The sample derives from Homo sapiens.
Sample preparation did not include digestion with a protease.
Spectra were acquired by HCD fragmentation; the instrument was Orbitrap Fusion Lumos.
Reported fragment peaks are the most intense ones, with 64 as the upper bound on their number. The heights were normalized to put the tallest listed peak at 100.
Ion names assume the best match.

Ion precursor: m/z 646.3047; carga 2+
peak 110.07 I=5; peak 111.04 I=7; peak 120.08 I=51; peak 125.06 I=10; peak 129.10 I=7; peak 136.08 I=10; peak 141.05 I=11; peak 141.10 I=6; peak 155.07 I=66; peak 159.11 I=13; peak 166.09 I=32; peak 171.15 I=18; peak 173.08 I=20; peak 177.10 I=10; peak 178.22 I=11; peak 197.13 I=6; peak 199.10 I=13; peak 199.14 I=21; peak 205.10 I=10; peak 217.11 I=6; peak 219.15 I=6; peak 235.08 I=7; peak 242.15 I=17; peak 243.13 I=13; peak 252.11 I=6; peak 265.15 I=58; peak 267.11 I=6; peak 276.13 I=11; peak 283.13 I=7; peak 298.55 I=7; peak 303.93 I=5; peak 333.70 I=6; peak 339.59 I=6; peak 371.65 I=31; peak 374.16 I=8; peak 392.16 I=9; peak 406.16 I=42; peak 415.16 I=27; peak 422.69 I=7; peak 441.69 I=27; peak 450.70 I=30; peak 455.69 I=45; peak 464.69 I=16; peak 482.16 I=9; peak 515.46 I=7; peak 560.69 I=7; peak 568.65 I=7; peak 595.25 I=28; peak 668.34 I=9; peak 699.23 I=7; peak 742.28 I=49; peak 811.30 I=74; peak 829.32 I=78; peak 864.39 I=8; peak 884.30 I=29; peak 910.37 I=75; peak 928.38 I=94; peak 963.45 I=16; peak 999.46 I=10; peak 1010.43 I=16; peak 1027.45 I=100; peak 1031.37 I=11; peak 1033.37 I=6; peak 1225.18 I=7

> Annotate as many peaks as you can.
166.09: y1 +F, 265.15: y2 +V, 252.11: b2 +NH, 482.16: b4 +DD, 595.25: b5 +L, 742.28: b6 +M[Oxidation], 371.65: b6^2, 829.32: b7 +S, 415.16: b7^2, 928.38: b8 +V, 464.69: b8^2, 1027.45: b9 +V, 235.08: b2-17, 811.30: b7-18, 406.16: b7-18^2, 864.39: b8-64, 910.37: b8-18, 455.69: b8-18^2, 963.45: b9-64, 1010.43: b9-17, 999.46: a9, 171.15: int VV-28, 199.14: int VV, 110.07: imm H, 120.08: imm F

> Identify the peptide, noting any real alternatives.
NHDDLM[Oxidation]SVVVF, very high, 99%